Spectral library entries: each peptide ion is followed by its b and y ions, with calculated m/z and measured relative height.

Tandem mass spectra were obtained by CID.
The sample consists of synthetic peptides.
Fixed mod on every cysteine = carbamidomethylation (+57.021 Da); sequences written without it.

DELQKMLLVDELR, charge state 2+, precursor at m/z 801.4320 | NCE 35
245.0768,6 (b(2))
288.2030,12 (y(2))
358.1609,8 (b(3))
373.1811,3 (b(6)^2+)
417.2456,17 (y(3))
429.2582,3 (y(7)^2+)
486.2195,8 (b(4))
486.2652,8 (b(8)^2+)
532.2725,20 (y(4))
593.3128,3 (b(10)^2+)
614.3144,17 (b(5))
622.8552,6 (y(10)^2+)
631.3409,30 (y(5))
657.8341,10 (b(11)^2+)
679.3972,22 (y(11)^2+)
714.3762,9 (b(12)^2+)
743.9185,100 (y(12)^2+)
744.4250,100 (y(6))
745.3549,31 (b(6))

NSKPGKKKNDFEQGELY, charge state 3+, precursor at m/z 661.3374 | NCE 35
202.0822,1 (b(2))
214.1186,1 (b(4)^2+)
242.6293,1 (b(5)^2+)
295.1652,8 (y(2))
330.1772,1 (b(3))
370.7243,1 (b(7)^2+)
424.2078,1 (y(3))
427.2299,1 (b(4))
434.7718,1 (b(8)^2+)
481.2293,1 (y(4))
484.2514,1 (b(5))
491.7932,1 (b(9)^2+)
609.2878,2 (y(5))
612.3464,1 (b(6))
621.7855,1 (y(10)^2+)
622.8409,2 (b(11)^2+)
685.8329,1 (y(11)^2+)
687.3622,8 (b(12)^2+)
738.3304,1 (y(6))
740.4413,1 (b(7))
749.8804,1 (y(12)^2+)
751.3915,7 (b(13)^2+)
778.3912,1 (y(13)^2+)
779.9023,5 (b(14)^2+)
826.9175,28 (y(14)^2+)
844.4235,84 (b(15)^2+)
868.5363,1 (b(8))
885.3989,2 (y(7))
890.9650,4 (y(15)^2+)
900.9656,100 (b(16)^2+)
934.4811,1 (y(16)^2+)
982.5792,1 (b(9))
1000.4258,1 (y(8))
1097.6062,1 (b(10))
1114.4688,1 (y(9))
1242.5637,1 (y(10))
1244.6746,1 (b(11))
1370.6587,1 (y(11))
1373.7172,1 (b(12))

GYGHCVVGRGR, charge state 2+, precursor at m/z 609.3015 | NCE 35
175.1190,16 (y(1))
221.0921,9 (b(2))
232.1404,42 (y(2))
278.1135,5 (b(3))
288.1052,10 (b(5)^2+)
387.1736,70 (b(7)^2+)
388.2415,33 (y(3))
402.2189,33 (y(7)^2+)
415.1725,62 (b(4))
445.2630,39 (y(4))
470.7483,68 (y(8)^2+)
493.7349,35 (b(9)^2+)
499.2591,100 (y(9)^2+)
544.3314,83 (y(5))
575.2031,70 (b(5))
580.7907,53 (y(10)^2+)
643.3998,38 (y(6))
674.2715,66 (b(6))
773.3399,71 (b(7))
803.4305,52 (y(7))
830.3614,33 (b(8))
940.4894,3 (y(8))
986.4625,33 (b(9))
997.5109,4 (y(9))
1043.4840,62 (b(10))

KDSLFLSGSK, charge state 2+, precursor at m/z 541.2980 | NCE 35
234.1448,2 (y(2))
244.1292,11 (b(2))
246.1448,1 (y(5)^2+)
291.1663,6 (y(3))
296.1605,2 (b(5)^2+)
319.6790,1 (y(6)^2+)
331.1612,2 (b(3))
376.2211,1 (y(7)^2+)
378.1983,20 (y(4))
396.2185,1 (b(7)^2+)
424.7292,1 (b(8)^2+)
444.2453,4 (b(4))
468.2453,1 (b(9)^2+)
477.2505,1 (y(9)^2+)
491.2824,20 (y(5))
591.3137,4 (b(5))
638.3508,37 (y(6))
704.3978,8 (b(6))
751.4349,12 (y(7))
791.4298,4 (b(7))
838.4669,58 (y(8))
848.4512,3 (b(8))
935.4833,13 (b(9))
953.4938,100 (y(9))

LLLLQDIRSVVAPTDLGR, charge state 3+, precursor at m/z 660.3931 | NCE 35
227.1754,6 (b(2))
232.1404,2 (y(2))
281.1532,1 (y(5)^2+)
329.6796,28 (y(6)^2+)
340.2595,5 (b(3))
345.2245,31 (y(3))
365.1981,11 (y(7)^2+)
414.7323,10 (y(8)^2+)
453.3435,4 (b(4))
460.2514,18 (y(4))
464.2665,3 (y(9)^2+)
483.3108,9 (b(8)^2+)
507.7826,2 (y(10)^2+)
526.8268,17 (b(9)^2+)
561.2991,13 (y(5))
576.3610,52 (b(10)^2+)
581.4021,6 (b(5))
625.8952,52 (b(11)^2+)
642.3751,66 (y(12)^2+)
661.4138,1 (b(12)^2+)
696.4291,4 (b(6))
699.8886,5 (y(13)^2+)
729.3890,53 (y(7))
760.4639,3 (b(14)^2+)
763.9179,11 (y(14)^2+)
809.5131,4 (b(7))
820.4600,15 (y(15)^2+)
828.4574,100 (y(8))
874.5195,10 (b(16)^2+)
877.0020,37 (y(16)^2+)
927.5258,3 (y(9))
933.5440,31 (y(17)^2+)
965.6143,3 (b(8))
1014.5579,2 (y(10))
1052.6462,5 (b(9))
1151.7147,15 (b(10))
1170.6589,1 (y(11))
1250.7831,7 (b(11))
1321.8202,7 (b(12))

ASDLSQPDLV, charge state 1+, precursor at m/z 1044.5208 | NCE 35
346.1973,1 (y(3))
387.1874,5 (b(4))
443.2500,45 (y(4))
474.2195,6 (b(5))
571.3086,10 (y(5))
602.2780,77 (b(6))
658.3406,8 (y(6))
699.3308,2 (b(7))
771.4247,3 (y(7))
814.3577,7 (b(8))
886.4517,5 (y(8))
927.4418,100 (b(9))
973.4836,1 (y(9))

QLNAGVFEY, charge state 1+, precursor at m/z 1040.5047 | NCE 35
311.1237,3 (y(2))
356.1928,5 (b(3))
427.2299,12 (b(4))
458.1922,13 (y(3))
484.2514,7 (b(5))
557.2606,8 (y(4))
583.3198,73 (b(6))
614.2820,12 (y(5))
685.3192,43 (y(6))
730.3882,38 (b(7))
799.3621,65 (y(7))
859.4308,100 (b(8))
912.4462,4 (y(8))

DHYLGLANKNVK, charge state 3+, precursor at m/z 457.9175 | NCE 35
147.1128,25 (y(1))
246.1812,12 (y(2))
253.0931,26 (b(2))
265.1239,2 (b(4)^2+)
301.6847,13 (y(5)^2+)
337.2032,12 (y(6)^2+)
360.2242,9 (y(3))
393.7452,29 (y(7)^2+)
416.1565,34 (b(3))
422.2560,45 (y(8)^2+)
442.7167,33 (b(8)^2+)
478.7980,24 (y(9)^2+)
488.3191,11 (y(4))
506.7642,13 (b(9)^2+)
529.2405,19 (b(4))
560.3297,100 (y(10)^2+)
563.7856,29 (b(10)^2+)
586.2620,19 (b(5))
602.3621,31 (y(5))
613.3198,64 (b(11)^2+)
628.8591,13 (y(11)^2+)
673.3992,20 (y(6))
699.3461,17 (b(6))
770.3832,11 (b(7))
786.4832,23 (y(7))
843.5047,6 (y(8))
884.4261,1 (b(8))
1012.5211,1 (b(9))

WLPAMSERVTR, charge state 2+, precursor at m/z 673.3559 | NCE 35
276.1666,1 (y(2))
300.1707,4 (b(2))
374.2090,1 (y(6)^2+)
375.2350,4 (y(3))
397.2234,1 (b(3))
439.7293,2 (y(7)^2+)
468.2605,1 (b(4))
475.2478,1 (y(8)^2+)
486.2420,1 (b(8)^2+)
523.7742,100 (y(9)^2+)
531.3362,11 (y(4))
580.3162,10 (y(10)^2+)
586.3000,3 (b(10)^2+)
599.3010,2 (b(5))
660.3787,1 (y(5))
686.3331,1 (b(6))
747.4108,3 (y(6))
815.3756,2 (b(7))
878.4512,2 (y(7))
949.4884,2 (y(8))
971.4767,2 (b(8))
1046.5411,18 (y(9))
1070.5452,1 (b(9))
1159.6252,1 (y(10))
1171.5929,9 (b(10))